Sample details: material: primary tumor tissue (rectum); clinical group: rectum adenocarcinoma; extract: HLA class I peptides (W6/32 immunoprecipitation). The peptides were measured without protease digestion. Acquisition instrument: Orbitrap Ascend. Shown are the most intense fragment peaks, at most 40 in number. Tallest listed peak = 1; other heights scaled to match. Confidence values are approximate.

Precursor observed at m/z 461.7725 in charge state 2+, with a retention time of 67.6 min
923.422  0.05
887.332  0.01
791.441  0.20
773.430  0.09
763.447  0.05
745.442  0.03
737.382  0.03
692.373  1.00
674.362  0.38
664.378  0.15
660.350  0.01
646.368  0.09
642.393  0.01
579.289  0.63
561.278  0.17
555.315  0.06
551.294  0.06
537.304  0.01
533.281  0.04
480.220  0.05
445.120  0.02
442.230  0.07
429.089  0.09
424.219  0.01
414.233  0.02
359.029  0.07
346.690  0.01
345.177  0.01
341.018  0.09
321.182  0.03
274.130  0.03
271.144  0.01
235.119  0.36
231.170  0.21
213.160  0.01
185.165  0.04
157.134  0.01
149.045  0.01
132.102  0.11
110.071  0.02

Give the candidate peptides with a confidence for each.
HPTSGVIVL (99%)

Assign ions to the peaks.
692.373 b7 | 579.289 b6 | 674.362 b7-18 | 235.119 b2 | 231.170 y2 | 791.441 b8 | 561.278 b6-18 | 664.378 a7 | 132.102 y1 | 773.430 b8-18 | 442.230 internal-PTSGV | 555.315 internal-PTSGVI | 551.294 a6 | 480.220 b5 | 763.447 a8 | 110.071 immonium H | 345.177 internal-TSGV | 213.160 y2-18 | 346.690 b7^2